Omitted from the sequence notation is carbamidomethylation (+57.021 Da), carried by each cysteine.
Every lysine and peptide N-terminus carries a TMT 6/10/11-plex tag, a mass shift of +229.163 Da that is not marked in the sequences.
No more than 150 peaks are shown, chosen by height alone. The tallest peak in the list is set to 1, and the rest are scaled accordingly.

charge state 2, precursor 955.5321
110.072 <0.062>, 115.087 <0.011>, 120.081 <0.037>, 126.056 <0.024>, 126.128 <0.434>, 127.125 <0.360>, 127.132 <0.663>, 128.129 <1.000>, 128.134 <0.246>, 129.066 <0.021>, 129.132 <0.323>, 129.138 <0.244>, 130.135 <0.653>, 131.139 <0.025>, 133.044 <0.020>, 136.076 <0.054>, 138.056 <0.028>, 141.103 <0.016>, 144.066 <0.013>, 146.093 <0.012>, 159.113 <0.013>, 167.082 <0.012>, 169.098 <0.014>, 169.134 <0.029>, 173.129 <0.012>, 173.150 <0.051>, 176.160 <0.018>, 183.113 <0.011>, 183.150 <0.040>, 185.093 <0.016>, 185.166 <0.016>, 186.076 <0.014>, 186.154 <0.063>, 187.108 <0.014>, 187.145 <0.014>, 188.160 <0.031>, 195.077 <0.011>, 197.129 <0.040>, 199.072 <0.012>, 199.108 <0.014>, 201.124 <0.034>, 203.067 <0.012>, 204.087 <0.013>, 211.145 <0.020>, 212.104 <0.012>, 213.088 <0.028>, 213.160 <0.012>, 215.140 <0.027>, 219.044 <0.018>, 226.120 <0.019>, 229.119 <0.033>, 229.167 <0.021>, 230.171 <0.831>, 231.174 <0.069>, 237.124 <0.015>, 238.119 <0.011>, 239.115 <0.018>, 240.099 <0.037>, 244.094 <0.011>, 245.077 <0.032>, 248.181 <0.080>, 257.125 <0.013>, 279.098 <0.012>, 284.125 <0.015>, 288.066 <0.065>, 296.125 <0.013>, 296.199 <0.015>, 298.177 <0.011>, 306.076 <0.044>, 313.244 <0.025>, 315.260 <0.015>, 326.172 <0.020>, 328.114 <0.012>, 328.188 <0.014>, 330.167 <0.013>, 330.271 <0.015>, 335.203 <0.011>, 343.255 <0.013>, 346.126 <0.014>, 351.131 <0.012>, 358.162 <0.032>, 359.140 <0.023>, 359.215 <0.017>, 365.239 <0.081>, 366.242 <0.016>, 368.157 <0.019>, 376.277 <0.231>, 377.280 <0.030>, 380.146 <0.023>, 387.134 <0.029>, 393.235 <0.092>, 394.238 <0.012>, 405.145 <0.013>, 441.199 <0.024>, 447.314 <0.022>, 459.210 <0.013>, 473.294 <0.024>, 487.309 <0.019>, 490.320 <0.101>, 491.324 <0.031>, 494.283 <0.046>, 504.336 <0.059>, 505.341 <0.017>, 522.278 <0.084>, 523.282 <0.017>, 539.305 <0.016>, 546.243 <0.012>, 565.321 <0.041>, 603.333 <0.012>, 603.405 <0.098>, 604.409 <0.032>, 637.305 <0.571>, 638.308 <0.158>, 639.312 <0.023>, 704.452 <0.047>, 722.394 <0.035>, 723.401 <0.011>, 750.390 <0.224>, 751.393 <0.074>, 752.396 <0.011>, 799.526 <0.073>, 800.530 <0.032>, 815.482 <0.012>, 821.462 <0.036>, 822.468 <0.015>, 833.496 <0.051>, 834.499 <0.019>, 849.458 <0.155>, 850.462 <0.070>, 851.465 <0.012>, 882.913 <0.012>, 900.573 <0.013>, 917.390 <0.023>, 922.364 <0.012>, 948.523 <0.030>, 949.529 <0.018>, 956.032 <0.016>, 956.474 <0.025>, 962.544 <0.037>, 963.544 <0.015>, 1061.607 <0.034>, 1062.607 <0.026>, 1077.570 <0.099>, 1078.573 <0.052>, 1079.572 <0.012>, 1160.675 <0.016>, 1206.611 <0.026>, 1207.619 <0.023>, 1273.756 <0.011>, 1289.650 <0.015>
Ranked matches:
1. YEDLVLN(deam)ETLNK (near certain)
Calculated monoisotopic mass: 1909.0450 Da
Error: +2.4 ppm
Intensity explained: 82%
Bonds covered: 11 of 11
Protein match: Ectonucleoside triphosphate diphosphohydrolase 7 (Entpd7, Q3TCT4)
Residues: 324-335
Observed mass: 1909.050 Da
Fragment assignments: 126.128 (reporter ion); 127.125 (reporter ion); 127.132 (reporter ion); 128.129 (reporter ion); 128.134 (reporter ion); 129.132 (reporter ion); 129.138 (reporter ion); 130.135 (reporter ion); 131.139 (reporter ion); 136.076 (immonium Y); 185.166 (int LV-28); 187.145 (int TL-28); 197.129 (int TL-18); 201.124 (int DL-28); 213.160 (int LV); 215.140 (int TL); 229.119 (int DL); 230.171 (intact tag); 231.174 (intact tag 13C); 245.077 (int ED); 328.114 (int N(deam)ET-18); 328.188 (int DLV); 346.126 (int N(deam)ET); 358.162 (int EDL); 365.239 (a(1)); 366.242 (a(1) 13C); 376.277 (y(1)); 377.280 (y(1) 13C); 393.235 (b(1)); 394.238 (b(1) 13C); 459.210 (int LN(deam)ET); 473.294 (y(2)-17); 490.320 (y(2)); 491.324 (y(2) 13C); 494.283 (a(2)); 522.278 (b(2)); 523.282 (b(2) 13C); 603.405 (y(3)); 604.409 (y(3) 13C); 637.305 (b(3)); 638.308 (b(3) 13C); 639.312 (b(3) 13C2); 704.452 (y(4)); 722.394 (a(4)); 723.401 (a(4) 13C); 750.390 (b(4)); 751.393 (b(4) 13C); 752.396 (b(4) 13C2); 815.482 (y(5)-18); 821.462 (a(5)); 822.468 (a(5) 13C); 833.496 (y(5)); 834.499 (y(5) 13C); 849.458 (b(5)); 850.462 (b(5) 13C); 851.465 (b(5) 13C2); 948.523 (y(6)); 949.529 (y(6) 13C); 962.544 (b(6)); 963.544 (b(6) 13C); 1061.607 (y(7)); 1062.607 (y(7) 13C); 1077.570 (b(7)); 1078.573 (b(7) 13C); 1079.572 (b(7) 13C2); 1160.675 (y(8)); 1206.611 (b(8)); 1207.619 (b(8) 13C); 1273.756 (y(9)); 1289.650 (b(9)-18)

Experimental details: Biological source: Mus musculus. Islet proteins digested, TMT labeled, sequential TiO2 enrichment of phosphopeptides and formerly sialylated N-linked glycopeptides; LC-MS/MS on Orbitrap Fusion Lumos and Q Exactive HF. The sample: strain: C57BL/6J; material: pancreatic islets.